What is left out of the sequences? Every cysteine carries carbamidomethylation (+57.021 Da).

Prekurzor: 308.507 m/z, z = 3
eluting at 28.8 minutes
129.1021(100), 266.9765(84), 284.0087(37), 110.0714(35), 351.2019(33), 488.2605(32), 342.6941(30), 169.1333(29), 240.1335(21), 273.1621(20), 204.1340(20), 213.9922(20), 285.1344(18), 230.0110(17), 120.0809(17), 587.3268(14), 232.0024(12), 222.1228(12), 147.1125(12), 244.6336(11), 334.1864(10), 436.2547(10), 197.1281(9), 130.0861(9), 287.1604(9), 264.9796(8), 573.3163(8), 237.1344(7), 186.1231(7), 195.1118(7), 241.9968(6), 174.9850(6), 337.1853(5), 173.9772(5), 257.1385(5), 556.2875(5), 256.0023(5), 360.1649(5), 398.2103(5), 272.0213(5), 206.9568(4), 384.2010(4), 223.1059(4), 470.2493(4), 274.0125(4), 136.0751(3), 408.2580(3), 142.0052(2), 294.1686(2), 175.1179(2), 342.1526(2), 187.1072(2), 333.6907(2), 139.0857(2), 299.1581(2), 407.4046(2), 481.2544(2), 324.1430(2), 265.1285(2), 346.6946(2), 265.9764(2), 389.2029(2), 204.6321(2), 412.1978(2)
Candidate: [Gln->pyro-Glu]-QKPVHFGK
P(correct): 0.99
Other possibilities: nothing close
Elemental formula: C44H66N12O10
Theoretical neutral mass: 922.5025 Da
Bonds covered: 6 of 7
Precursor neutral mass: 922.499 Da
Residues the ladder does not order: Q1-K2
Marked peaks: 110.0714 imm H; 120.0809 imm F; 129.1021 y1-H2O; 130.0861 y1-NH3; 147.1125 y1; 186.1231 y2-H2O; 187.1072 y2-NH3; 204.1340 y2; 222.1228 b2-H2O; 223.1059 b2-NH3; 240.1335 b2; 244.6336 y4^2; 287.1604 b5^2; 294.1686 y5^2; 334.1864 internal-PVH; 337.1853 b3; 342.1526 internal-HFG; 342.6941 y6^2; 351.2019 y3; 384.2010 internal-VHF; 389.2029 b7^2; 408.2580 a4; 436.2547 b4; 470.2493 y4-H2O; 481.2544 internal-PVHF; 488.2605 y4; 556.2875 b5-NH3; 573.3163 b5; 587.3268 y5

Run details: Sample source (organism): Homo sapiens. Precursors were fragmented using HCD.